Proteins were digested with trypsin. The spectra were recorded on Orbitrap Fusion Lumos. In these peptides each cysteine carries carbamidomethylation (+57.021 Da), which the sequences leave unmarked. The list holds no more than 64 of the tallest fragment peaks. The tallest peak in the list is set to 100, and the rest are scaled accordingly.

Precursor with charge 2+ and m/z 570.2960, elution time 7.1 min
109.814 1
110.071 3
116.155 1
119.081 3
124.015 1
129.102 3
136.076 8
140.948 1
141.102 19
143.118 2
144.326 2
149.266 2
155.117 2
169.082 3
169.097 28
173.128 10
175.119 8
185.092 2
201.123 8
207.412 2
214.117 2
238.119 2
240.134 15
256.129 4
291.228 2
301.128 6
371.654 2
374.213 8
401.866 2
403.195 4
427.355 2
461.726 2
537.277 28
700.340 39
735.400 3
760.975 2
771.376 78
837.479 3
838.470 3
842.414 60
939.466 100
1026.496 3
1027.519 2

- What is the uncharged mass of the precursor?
  1138.577 Da, obtained as 2 × (m/z − 1.00728).

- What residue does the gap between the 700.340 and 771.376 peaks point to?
  The spacing comes out at 71.036. That corresponds to alanine (A), residue mass 71.037.

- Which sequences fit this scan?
  LSPAAYYAQR (confident, 99%)

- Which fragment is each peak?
  m/z 136.08: imm. Y
m/z 141.10: PA-CO internal
m/z 169.10: PA internal
m/z 173.13: a2
m/z 175.12: y1
m/z 185.09: SP internal
m/z 201.12: b2
m/z 238.12: SPA-H2O internal
m/z 240.13: PAA internal
m/z 256.13: SPA internal
m/z 374.21: y3
m/z 403.20: PAAY internal
m/z 461.73: y8-NH3++
m/z 537.28: y4
m/z 700.34: y5
m/z 771.38: y6
m/z 842.41: y7
m/z 939.47: y8
m/z 1026.50: y9

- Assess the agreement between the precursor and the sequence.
  The m/z should be 570.2958 in theory, so the error is +0.3 ppm.

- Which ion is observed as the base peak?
  mz=939.466; ion=y8; description=the last 8 residues (PAAYYAQR), charge 1+

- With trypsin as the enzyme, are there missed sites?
  No.

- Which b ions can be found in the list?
  b2.